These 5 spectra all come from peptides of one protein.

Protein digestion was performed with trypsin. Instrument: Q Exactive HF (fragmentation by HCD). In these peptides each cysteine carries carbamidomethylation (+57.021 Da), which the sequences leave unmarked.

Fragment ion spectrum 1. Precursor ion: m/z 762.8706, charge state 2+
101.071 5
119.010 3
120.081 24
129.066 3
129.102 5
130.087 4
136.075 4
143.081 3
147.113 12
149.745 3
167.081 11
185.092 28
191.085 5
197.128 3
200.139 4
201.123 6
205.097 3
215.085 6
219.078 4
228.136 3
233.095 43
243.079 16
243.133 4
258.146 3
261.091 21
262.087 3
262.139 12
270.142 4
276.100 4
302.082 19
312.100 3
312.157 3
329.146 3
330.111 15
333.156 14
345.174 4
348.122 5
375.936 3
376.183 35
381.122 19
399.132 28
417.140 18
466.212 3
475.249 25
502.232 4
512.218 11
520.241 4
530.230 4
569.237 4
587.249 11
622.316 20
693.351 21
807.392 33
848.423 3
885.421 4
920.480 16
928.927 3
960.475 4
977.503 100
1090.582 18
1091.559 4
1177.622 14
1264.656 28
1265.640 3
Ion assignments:
120.081 immonium F
129.102 y1-H2O+
130.087 y1-NH3+
147.113 y1+
191.085 internal MS-CO
201.123 internal SL
219.078 internal MS
233.095 a2+
243.079 b2-H2O+
258.146 internal SLG
261.091 b2+
262.139 y2+
329.146 internal VND
330.111 b3-H2O+
333.156 internal NAF
345.174 internal SSLG
348.122 b3+
376.183 y3+
417.140 b4-H2O+
475.249 y4+
530.230 b5-H2O+
587.249 b6-H2O+
622.316 y5+
693.351 y6+
807.392 y7+
885.421 b9-H2O+
920.480 y8+
960.475 y9-NH3+
977.503 y9+
1090.582 y10+
1177.622 y11+
1264.656 y12+
First choice: EMSSLGLNAFVNDK
Conf.: confident, 99%

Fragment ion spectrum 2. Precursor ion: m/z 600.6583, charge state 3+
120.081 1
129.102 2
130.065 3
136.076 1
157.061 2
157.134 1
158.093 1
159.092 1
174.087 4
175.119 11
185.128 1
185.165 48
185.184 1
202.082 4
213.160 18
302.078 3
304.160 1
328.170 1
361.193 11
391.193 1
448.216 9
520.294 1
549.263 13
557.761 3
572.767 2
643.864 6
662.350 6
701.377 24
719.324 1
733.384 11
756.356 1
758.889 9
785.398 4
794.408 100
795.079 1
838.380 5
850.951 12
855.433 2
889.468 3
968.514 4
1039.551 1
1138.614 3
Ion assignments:
157.134 internal IA-CO
158.093 y1-NH3+
175.119 y1+
185.128 internal IA
185.165 a2+
213.160 b2+
304.160 y2+
391.193 y3+
448.216 y4+
549.263 y5+
643.864 y12++
662.350 y6+
701.377 y13++
733.384 y7+
758.889 y14++
785.398 y15-H2O++
794.408 y15++
850.951 y16++
889.468 y9+
968.514 b9+
1138.614 b11+
First choice: VIADDRIQGVALTGSER
Conf.: confident, 99%

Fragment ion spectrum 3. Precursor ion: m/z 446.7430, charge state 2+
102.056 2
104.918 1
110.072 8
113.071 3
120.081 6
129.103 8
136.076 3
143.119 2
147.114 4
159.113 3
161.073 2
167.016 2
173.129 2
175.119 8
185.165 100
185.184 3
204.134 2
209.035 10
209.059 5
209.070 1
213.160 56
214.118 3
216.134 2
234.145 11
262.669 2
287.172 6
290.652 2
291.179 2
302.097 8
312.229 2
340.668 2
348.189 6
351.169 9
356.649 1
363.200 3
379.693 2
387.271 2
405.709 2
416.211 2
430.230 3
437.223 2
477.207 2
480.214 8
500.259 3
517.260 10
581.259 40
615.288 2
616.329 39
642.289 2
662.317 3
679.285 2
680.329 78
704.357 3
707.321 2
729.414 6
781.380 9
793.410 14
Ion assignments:
102.056 immonium E
129.103 y1-H2O+
147.114 y1+
185.165 a2+
204.134 y2+
213.160 b2+
287.172 y3-CH4SO+
312.229 b3+
340.668 y6++
351.169 y3+
416.211 y4-CH4SO+
480.214 y4+
517.260 y5-CH4SO+
581.259 y5+
616.329 y6-CH4SO+
662.317 y6-H2O+
680.329 y6+
729.414 y7-CH4SO+
793.410 y7+
First choice: VLVTEM[+15.9949]GK
Conf.: confident, 99%

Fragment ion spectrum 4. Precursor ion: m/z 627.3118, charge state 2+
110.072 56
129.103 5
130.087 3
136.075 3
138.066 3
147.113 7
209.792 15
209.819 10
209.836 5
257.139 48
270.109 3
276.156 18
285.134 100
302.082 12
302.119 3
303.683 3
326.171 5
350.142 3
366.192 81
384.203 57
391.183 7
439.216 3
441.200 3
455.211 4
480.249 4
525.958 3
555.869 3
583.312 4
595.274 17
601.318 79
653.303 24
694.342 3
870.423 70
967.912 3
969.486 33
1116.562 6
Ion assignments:
110.072 immonium H
129.103 y1-H2O+
130.087 y1-NH3+
147.113 y1+
257.139 a2+
270.109 internal PGD
276.156 y2+
285.134 b2+
326.171 internal DPL
366.192 b3-H2O+
384.203 b3+
391.183 y3+
441.200 internal DPLD
455.211 internal PLDE
480.249 internal PGDPL
583.312 y5-H2O+
595.274 internal PGDPLD
601.318 y5+
653.303 b6+
870.423 y8+
969.486 y9+
1116.562 y10+
First choice: HFVPGDPLDEK
Conf.: confident, 99%

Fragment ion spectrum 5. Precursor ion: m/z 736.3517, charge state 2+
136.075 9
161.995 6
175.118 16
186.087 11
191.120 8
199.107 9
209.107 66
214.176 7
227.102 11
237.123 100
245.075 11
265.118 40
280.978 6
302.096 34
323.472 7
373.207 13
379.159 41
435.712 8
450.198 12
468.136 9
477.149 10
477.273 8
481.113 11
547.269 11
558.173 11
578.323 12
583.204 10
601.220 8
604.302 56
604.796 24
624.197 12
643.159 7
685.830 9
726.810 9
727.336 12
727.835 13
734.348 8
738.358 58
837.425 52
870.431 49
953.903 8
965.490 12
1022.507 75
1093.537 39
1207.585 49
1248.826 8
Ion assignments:
136.075 immonium Y
175.118 y1+
186.087 internal NA
237.123 a2+
265.118 b2+
379.159 b3+
450.198 b4+
477.273 y4+
547.269 y10++
578.323 y5+
604.302 y11++
685.830 y12++
727.336 precursor-H2O++
727.835 precursor-NH3++
734.348 b7+
738.358 y6+
837.425 y7+
965.490 y8+
1022.507 y9+
1093.537 y10+
1207.585 y11+
First choice: TYNAGQVCTSSKR
Conf.: confident, 99%

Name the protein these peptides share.
Succinate-semialdehyde dehydrogenase (BSQ49_00475, A0A3S6QRG7, Liquorilactobacillus hordei).

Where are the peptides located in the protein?
VLVTEMGK (68-75), VIADDRIQGVALTGSER (193-209), TYNAGQVCTSSKR (255-267), HFVPGDPLDEK (288-298), EMSSLGLNAFVNDK (436-449).

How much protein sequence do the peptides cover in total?
13%, that is 63 of 467 residues.